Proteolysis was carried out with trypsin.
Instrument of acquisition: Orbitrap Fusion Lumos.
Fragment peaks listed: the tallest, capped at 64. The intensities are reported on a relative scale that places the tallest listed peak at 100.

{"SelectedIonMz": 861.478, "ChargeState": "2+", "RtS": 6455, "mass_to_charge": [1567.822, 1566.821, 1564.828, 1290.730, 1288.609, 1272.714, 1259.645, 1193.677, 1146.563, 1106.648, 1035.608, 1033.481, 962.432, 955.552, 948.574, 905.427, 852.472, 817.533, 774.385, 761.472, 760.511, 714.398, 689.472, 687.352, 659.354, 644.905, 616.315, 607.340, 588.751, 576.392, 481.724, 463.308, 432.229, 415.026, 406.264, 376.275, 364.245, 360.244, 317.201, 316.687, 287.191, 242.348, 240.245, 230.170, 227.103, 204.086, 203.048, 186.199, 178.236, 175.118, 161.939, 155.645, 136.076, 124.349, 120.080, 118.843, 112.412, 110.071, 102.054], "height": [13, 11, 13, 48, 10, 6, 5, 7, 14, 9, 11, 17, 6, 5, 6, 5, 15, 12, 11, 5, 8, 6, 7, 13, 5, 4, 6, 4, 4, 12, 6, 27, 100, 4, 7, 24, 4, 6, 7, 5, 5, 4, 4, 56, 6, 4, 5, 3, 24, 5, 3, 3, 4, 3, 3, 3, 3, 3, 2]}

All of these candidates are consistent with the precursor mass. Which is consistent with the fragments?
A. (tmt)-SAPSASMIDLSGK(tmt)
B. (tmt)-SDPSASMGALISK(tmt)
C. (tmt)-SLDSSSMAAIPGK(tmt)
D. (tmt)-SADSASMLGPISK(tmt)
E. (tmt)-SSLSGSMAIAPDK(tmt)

Answer: B, (tmt)-SDPSASMGALISK(tmt).

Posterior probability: 99%
Identified fragments: 432.229 [b2+], 230.170 [whole tag], 1290.730 [y11+], 463.308 [y2+], 376.275 [y1+], 1033.481 [b9+], 852.472 [precursor-H2O++], 1146.563 [b10+], 687.352 [b5+], 817.533 [y6+], 576.392 [y3+], 1035.608 [y8+], 774.385 [b6+], 1106.648 [y9+], 760.511 [y5+], 317.201 [b1+], 689.472 [y4+], 1193.677 [y10+], 616.315 [b4+], 1272.714 [y11-H2O+], 948.574 [y7+], 962.432 [b8+], 659.354 [a5+], 1259.645 [b11+], 905.427 [b7+]